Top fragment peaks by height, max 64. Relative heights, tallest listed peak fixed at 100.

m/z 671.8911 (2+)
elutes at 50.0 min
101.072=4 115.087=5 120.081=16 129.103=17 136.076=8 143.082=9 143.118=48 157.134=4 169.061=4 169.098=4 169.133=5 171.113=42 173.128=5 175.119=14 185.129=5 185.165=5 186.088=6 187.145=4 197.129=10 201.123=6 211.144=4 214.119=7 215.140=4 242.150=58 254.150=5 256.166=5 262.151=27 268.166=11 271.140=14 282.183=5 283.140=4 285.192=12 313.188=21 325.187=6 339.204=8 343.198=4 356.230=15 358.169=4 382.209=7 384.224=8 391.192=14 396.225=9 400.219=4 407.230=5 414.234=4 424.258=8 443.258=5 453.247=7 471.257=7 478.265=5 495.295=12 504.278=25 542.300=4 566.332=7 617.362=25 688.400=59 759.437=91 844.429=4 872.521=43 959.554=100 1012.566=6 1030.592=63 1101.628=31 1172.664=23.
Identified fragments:
ion	m/z
AA-CO internal	115.087
AA internal	143.082
a2	143.118
IA-CO internal	157.134
b2	171.113
SL-CO internal	173.128
y1	175.119
IA internal	185.129
SL internal	201.123
AAA internal	214.119
b3	242.150
IAA internal	256.166
y2	262.151
a4	285.192
b4	313.188
AASL internal	343.198
a5	356.230
b5	384.224
y3	391.192
a6	443.258
b6-H2O	453.247
b6	471.257
y4	504.278
b7-H2O	566.332
y5	617.362
y6	688.400
y7	759.437
y8	872.521
y9	959.554
y10	1030.592
y11	1101.628
y12	1172.664
Best candidate: GIAAASLAAILESR (99%)
Theoretical neutral mass: 1341.7616 Da
Precursor mass error: +4.5 ppm
Backbone bonds with an ion: 12 of 13
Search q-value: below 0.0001
Neutral mass: 1341.768 Da
Residues whose order the peaks leave open: G1-I2

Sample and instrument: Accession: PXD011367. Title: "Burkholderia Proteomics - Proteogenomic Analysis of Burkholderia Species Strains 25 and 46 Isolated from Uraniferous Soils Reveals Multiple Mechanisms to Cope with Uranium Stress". Sampled organism(s): Burkholderia sp. H5.7(2011). Conditions of this sample: strain: SRS-46; genome: SAMN08567954; material: cells; treatment: untreated (no uranium); dose: 0 µM uranium; time: 1 day; medium: 4 M medium with 0.04% yeast extract. Proteolysis: trypsin. Mass spectrometer used: Q Exactive.